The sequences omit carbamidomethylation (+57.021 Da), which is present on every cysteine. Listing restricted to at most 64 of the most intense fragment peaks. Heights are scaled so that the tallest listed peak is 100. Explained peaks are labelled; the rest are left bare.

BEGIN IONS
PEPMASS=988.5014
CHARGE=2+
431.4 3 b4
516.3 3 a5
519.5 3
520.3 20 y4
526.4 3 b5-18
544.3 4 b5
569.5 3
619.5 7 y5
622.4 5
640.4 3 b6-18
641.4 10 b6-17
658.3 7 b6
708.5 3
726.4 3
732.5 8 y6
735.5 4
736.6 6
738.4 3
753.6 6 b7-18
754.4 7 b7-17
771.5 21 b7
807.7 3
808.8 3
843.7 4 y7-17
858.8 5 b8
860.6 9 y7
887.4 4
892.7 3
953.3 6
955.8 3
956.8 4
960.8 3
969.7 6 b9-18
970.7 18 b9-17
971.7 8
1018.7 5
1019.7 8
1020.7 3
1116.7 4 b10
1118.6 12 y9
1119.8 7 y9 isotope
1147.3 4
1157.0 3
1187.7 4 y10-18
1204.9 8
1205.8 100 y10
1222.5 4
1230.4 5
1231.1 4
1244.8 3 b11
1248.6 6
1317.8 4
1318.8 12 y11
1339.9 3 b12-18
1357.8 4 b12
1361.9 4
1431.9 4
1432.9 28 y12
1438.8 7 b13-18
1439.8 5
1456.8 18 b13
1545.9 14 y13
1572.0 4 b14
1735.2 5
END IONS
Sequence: TTDILNISEEQLVDYSK[Label:13C(6)15N(2)] (secure)
Monoisotopic mass: 1974.9877 Da
Error: +0.3 ppm
Explained intensity: 73%

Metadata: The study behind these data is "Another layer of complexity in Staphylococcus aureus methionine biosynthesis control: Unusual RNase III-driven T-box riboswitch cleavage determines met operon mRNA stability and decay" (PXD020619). Species of origin: Staphylococcus aureus subsp. aureus str. Newman. Protease used: trypsin. Fragment tolerance: 0.5 m/z.